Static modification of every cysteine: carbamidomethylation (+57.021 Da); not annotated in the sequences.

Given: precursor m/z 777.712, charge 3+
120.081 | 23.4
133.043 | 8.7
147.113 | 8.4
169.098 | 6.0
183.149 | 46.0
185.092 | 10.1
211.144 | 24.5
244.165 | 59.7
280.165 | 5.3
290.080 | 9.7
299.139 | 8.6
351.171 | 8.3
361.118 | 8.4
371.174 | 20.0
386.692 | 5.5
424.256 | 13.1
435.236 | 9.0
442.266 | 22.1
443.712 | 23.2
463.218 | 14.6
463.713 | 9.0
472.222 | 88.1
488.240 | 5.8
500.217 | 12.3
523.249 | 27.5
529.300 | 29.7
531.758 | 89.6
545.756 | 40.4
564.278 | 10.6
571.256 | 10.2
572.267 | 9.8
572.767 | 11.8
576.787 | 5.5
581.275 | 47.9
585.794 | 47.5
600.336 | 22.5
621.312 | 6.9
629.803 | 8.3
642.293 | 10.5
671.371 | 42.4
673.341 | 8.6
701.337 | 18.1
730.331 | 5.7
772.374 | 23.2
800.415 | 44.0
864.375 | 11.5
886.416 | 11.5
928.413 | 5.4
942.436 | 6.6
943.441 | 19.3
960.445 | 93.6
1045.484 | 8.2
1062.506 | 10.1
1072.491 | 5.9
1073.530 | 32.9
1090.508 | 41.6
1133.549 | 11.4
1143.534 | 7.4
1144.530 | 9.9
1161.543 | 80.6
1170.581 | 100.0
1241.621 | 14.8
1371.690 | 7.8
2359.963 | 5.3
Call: SPLHEHANGFAPLCEAASPTPK [secure, 99%]
PTMs: only the fixed ones; Elemental formula: C102H155N29O32S; Intensity explained: 88%; Bonds covered: 18 of 21; Organism: Trichoplusia ni; Neutral mass: 2330.114 Da
Peak assignments: {"120.081": "F immonium", "133.043": "C(cam) immonium", "147.113": "y1+", "169.098": "internal AP", "183.149": "internal PL-CO", "185.092": "b2+", "211.144": "internal PL", "244.165": "y2+", "280.165": "b3-H2O+", "290.080": "internal CE", "351.171": "b6++", "361.118": "internal CEA", "371.174": "internal PLC", "386.692": "b7++", "424.256": "y4-H2O+", "435.236": "b4+", "442.266": "y4+", "443.712": "b8++", "463.218": "b9-H2O++", "463.713": "b9-NH3++", "472.222": "b9++", "500.217": "internal PLCE", "529.300": "y5+", "545.756": "b10++", "564.278": "b5+", "571.256": "internal PLCEA", "572.267": "b11-H2O++", "572.767": "b11-NH3++", "576.787": "y11-H2O++", "581.275": "b11++", "585.794": "y11++", "600.336": "y6+", "621.312": "y12++", "629.803": "b12++", "642.293": "internal PLCEAA", "671.371": "y7+", "673.341": "a6+", "701.337": "b6+", "772.374": "b7+", "800.415": "y8+", "886.416": "b8+", "942.436": "y9-H2O+", "943.441": "b9+", "960.445": "y9+", "1062.506": "a10+", "1072.491": "b10-H2O+", "1073.530": "y10+", "1090.508": "b10+", "1133.549": "a11+", "1143.534": "b11-H2O+", "1144.530": "b11-H2O+ iso1", "1161.543": "b11+", "1170.581": "y11+", "1241.621": "y12+", "1371.690": "b13+"}

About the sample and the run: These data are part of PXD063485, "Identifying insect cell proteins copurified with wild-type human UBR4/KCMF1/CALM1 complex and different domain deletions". Source organism: Trichoplusia ni. The sample: strain: High Five cells; material: purified recombinant human UBR4/KCMF1/CALM1 complex with copurified insect proteins; extract: HisTrap affinity and size-exclusion purification. Peptides were produced with trypsin as the protease. For these measurements the instrument was Orbitrap Exploris 480 and fragmentation was done by HCD.